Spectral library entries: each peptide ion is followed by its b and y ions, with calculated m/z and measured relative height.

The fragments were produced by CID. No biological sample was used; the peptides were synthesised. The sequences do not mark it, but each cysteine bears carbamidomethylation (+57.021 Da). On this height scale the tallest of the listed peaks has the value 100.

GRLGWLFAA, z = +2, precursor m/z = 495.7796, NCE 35
(161.092, 5) (y2) | (308.160, 6) (y3) | (415.737, 6) (b7²⁺) | (421.245, 5) (y4) | (451.256, 100) (b8²⁺) | (570.315, 6) (b5) | (683.399, 11) (b6) | (777.429, 1) (y7)
(830.467, 19) (b7) | (901.504, 2) (b8)

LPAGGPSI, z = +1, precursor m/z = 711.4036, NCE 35
(211.144, 1) (b2) | (219.134, 2) (y2) | (282.181, 4) (b3) | (316.187, 23) (y3) | (339.203, 6) (b4) | (373.208, 9) (y4) | (396.224, 26) (b5) | (430.230, 14) (y5)
(493.277, 4) (b6) | (501.267, 16) (y6) | (580.309, 29) (b7) | (598.320, 100) (y7)

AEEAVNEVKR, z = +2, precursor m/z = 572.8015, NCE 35
(175.119, 9) (y1) | (201.087, 33) (b2) | (303.214, 13) (y2) | (323.188, 3) (y5²⁺) | (330.130, 19) (b3) | (372.722, 9) (y6²⁺) | (401.167, 28) (b4) | (402.282, 22) (y3)
(408.240, 28) (y7²⁺) | (472.762, 100) (y8²⁺) | (500.235, 12) (b5) | (531.325, 24) (y4) | (537.283, 20) (y9²⁺) | (614.278, 5) (b6) | (645.368, 97) (y5) | (743.321, 10) (b7)
(744.436, 54) (y6) | (815.473, 47) (y7) | (842.389, 9) (b8) | (944.516, 30) (y8) | (970.484, 2) (b9)

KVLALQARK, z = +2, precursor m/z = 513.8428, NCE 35
(147.113, 4) (y1) | (228.171, 8) (b2) | (263.192, 13) (b5²⁺) | (303.214, 4) (y2) | (341.255, 9) (b3) | (343.719, 4) (y6²⁺) | (362.739, 2) (b7²⁺) | (374.251, 11) (y3)
(400.261, 36) (y7²⁺) | (412.292, 42) (b4) | (440.790, 21) (b8²⁺) | (449.795, 100) (y8²⁺) | (502.310, 32) (y4) | (525.376, 8) (b5) | (615.394, 17) (y5) | (653.434, 8) (b6)
(686.431, 28) (y6) | (724.472, 2) (b7) | (799.515, 51) (y7) | (880.573, 8) (b8) | (898.583, 25) (y8)

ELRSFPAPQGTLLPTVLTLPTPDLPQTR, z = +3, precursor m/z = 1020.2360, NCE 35
(399.235, 1) (b3) | (404.225, 3) (y3) | (413.725, 1) (y7²⁺) | (464.248, 3) (y8²⁺) | (486.267, 1) (b4) | (501.278, 19) (y4) | (512.775, 15) (y9²⁺) | (569.317, 9) (y10²⁺)
(592.807, 7) (b11²⁺) | (614.362, 100) (y5) | (619.841, 3) (y11²⁺) | (633.336, 8) (b5) | (649.349, 57) (b12²⁺) | (676.383, 3) (y12²⁺) | (705.891, 17) (b13²⁺) | (725.917, 4) (y13²⁺)
(729.389, 3) (y6) | (730.388, 5) (b6) | (754.417, 8) (b14²⁺) | (776.441, 3) (y14²⁺) | (801.425, 11) (b7) | (804.941, 4) (b15²⁺) | (824.967, 39) (y15²⁺) | (826.442, 36) (y7)
(854.475, 27) (b16²⁺) | (881.509, 64) (y16²⁺) | (898.478, 5) (b8) | (911.017, 44) (b17²⁺) | (927.489, 15) (y8) | (938.051, 9) (y17²⁺) | (961.541, 80) (b18²⁺) | (988.575, 13) (y18²⁺)
(1024.542, 7) (y9) | (1026.537, 5) (b9) | (1066.609, 8) (b20²⁺) | (1083.558, 3) (b10) | (1117.133, 9) (b21²⁺) | (1129.641, 15) (y21²⁺) | (1137.626, 31) (y10) | (1165.660, 4) (b22²⁺)
(1184.606, 4) (b11) | (1213.686, 13) (y23²⁺) | (1223.173, 15) (b23²⁺) | (1238.674, 28) (y11) | (1279.715, 28) (b24²⁺) | (1287.220, 4) (y24²⁺) | (1297.690, 61) (b12) | (1330.737, 3) (y25²⁺)
(1351.758, 21) (y12) | (1392.271, 16) (b26²⁺) | (1408.787, 7) (y26²⁺) | (1410.774, 31) (b13) | (1442.795, 5) (b27²⁺) | (1450.826, 3) (y13) | (1465.329, 1) (y27²⁺) | (1608.874, 4) (b15)
(1648.927, 7) (y15) | (1707.943, 3) (b16) | (1762.011, 16) (y16)

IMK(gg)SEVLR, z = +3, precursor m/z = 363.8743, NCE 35
(175.119, 8) (y1) | (194.139, 8) (y3²⁺) | (244.138, 12) (b3²⁺) | (245.132, 21) (b2) | (258.661, 3) (y4²⁺) | (288.203, 50) (y2) | (302.177, 4) (y5²⁺) | (352.176, 37) (b5²⁺)
(387.271, 67) (y3) | (401.710, 19) (b6²⁺) | (423.246, 100) (y6²⁺) | (458.252, 4) (b7²⁺) | (487.270, 7) (b3) | (488.766, 90) (y7²⁺) | (516.314, 11) (y4) | (574.302, 2) (b4)
(603.346, 7) (y5) | (703.344, 4) (b5)

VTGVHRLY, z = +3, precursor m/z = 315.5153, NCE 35
(201.123, 5) (b2) | (295.165, 3) (y2) | (372.711, 29) (y6²⁺) | (423.235, 100) (y7²⁺)

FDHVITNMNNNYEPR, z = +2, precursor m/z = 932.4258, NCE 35
(272.172, 10) (y2) | (400.162, 25) (b3) | (401.214, 12) (y3) | (499.230, 34) (b4) | (564.278, 7) (y4) | (612.314, 35) (b5) | (678.321, 10) (y5) | (713.362, 16) (b6)
(792.363, 25) (y6) | (801.378, 76) (y13²⁺) | (827.405, 10) (b7) | (858.892, 4) (y14²⁺) | (906.406, 34) (y7) | (958.445, 17) (b8) | (1037.447, 25) (y8) | (1072.488, 7) (b9)
(1151.490, 44) (y9) | (1186.531, 6) (b10) | (1252.537, 100) (y10) | (1300.574, 6) (b11) | (1365.622, 91) (y11) | (1463.637, 15) (b12) | (1464.690, 23) (y12) | (1592.680, 27) (b13)

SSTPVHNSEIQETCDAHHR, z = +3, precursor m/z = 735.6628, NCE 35
(260.641, 3) (y4²⁺) | (312.178, 12) (y2) | (398.169, 2) (y6²⁺) | (448.693, 8) (y7²⁺) | (449.237, 12) (y3) | (470.212, 2) (b9²⁺) | (513.215, 3) (y8²⁺) | (520.274, 11) (y4)
(577.244, 3) (y9²⁺) | (590.783, 6) (b11²⁺) | (609.299, 8) (b6) | (633.786, 12) (y10²⁺) | (635.301, 11) (y5) | (698.307, 2) (y11²⁺) | (705.828, 5) (b13²⁺) | (795.331, 17) (y6)
(798.845, 31) (y13²⁺) | (810.374, 5) (b8) | (843.357, 5) (b15²⁺) | (867.374, 63) (y14²⁺) | (878.876, 6) (b16²⁺) | (896.379, 15) (y7) | (916.908, 11) (y15²⁺) | (939.417, 12) (b9)
(947.405, 23) (b17²⁺) | (965.435, 100) (y16²⁺) | (1015.958, 34) (y17²⁺) | (1025.422, 12) (y8) | (1052.501, 9) (b10) | (1153.480, 5) (y9) | (1180.559, 3) (b11) | (1309.602, 3) (b12)

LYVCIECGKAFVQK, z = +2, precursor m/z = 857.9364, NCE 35
(275.171, 6) (y2) | (277.155, 14) (b2) | (374.240, 12) (y3) | (376.223, 6) (b3) | (521.308, 17) (y4) | (533.771, 2) (y9²⁺) | (536.254, 9) (b4) | (590.313, 4) (y10²⁺)
(592.345, 26) (y5) | (597.786, 2) (b10²⁺) | (649.338, 10) (b5) | (670.328, 50) (y11²⁺) | (671.320, 8) (b11²⁺) | (720.440, 100) (y6) | (720.854, 23) (b12²⁺) | (777.462, 28) (y7)
(778.380, 21) (b6) | (784.884, 2) (b13²⁺) | (801.394, 20) (y13²⁺) | (937.492, 43) (y8) | (938.411, 25) (b7) | (995.432, 4) (b8) | (1066.535, 74) (y9) | (1123.527, 9) (b9)
(1179.619, 31) (y10) | (1194.565, 21) (b10) | (1339.650, 29) (y11) | (1341.633, 25) (b11) | (1438.718, 10) (y12) | (1440.701, 31) (b12) | (1568.760, 9) (b13)

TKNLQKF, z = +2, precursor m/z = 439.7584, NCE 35
(166.086, 28) (y1) | (229.142, 3) (b4²⁺) | (230.150, 35) (b2) | (268.166, 2) (y4²⁺) | (294.181, 31) (y2) | (325.187, 8) (y5²⁺) | (344.193, 20) (b3) | (357.219, 31) (b6²⁺)
(389.235, 17) (y6²⁺) | (422.240, 57) (y3) | (457.277, 15) (b4) | (535.324, 14) (y4) | (585.336, 35) (b5) | (649.367, 100) (y5) | (713.430, 37) (b6)